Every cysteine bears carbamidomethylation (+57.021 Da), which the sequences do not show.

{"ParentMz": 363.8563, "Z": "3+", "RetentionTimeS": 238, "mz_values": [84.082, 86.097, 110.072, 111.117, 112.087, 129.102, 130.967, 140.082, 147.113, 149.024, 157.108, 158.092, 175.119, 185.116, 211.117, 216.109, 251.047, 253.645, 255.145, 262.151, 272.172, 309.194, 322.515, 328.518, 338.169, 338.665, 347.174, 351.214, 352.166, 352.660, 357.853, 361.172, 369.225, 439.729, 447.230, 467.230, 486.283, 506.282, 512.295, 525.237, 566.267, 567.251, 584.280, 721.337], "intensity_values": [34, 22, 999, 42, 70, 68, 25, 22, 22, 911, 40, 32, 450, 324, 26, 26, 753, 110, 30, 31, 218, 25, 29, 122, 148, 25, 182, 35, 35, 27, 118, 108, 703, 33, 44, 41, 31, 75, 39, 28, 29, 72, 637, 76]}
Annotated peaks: Imm-H at 110.072, Imm-R-NH3 at 112.087, y1-H2O at 157.108, y1-NH3 at 158.092, y1 at 175.119, y3^2 at 185.116, y4^2 at 253.645, y2-NH3 at 255.145, y2 at 272.172, y3-H2O at 351.214, b7-H2O^2 at 352.166, b7-NH3^2 at 352.660, parent-H2O^3 at 357.853, b7^2 at 361.172, y3 at 369.225, y9^2 at 467.230, y4 at 506.282, b6-H2O at 566.267, b6-NH3 at 567.251, b6 at 584.280, b7 at 721.337
Hits: {"RPGTGDHPPR": "99%"}
Mass error: -0.4 ppm
Intensity explained: 61%
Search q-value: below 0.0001
From protein: adenylyl-sulfate kinase (cysC, Q0RNY1)
Location: 280-289
Neutral mass: 1088.547 Da

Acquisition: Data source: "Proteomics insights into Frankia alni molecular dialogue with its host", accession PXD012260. The sample derives from Frankia alni ACN14a. Conditions of this sample: strain: ACN14a. Digestion of the proteins employed trypsin. Note that the instrument was Q Exactive.